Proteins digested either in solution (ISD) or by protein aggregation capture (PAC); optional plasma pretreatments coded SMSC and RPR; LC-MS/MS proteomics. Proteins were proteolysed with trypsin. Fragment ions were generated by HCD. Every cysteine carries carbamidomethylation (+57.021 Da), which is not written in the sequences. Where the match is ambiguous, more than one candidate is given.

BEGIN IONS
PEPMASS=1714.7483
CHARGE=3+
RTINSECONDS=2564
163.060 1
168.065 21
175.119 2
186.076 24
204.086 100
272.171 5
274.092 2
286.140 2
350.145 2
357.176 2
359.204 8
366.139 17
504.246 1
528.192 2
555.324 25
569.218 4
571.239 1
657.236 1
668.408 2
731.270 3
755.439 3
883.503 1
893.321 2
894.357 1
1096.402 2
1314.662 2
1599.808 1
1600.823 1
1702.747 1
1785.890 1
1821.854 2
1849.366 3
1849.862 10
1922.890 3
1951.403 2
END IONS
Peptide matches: unknown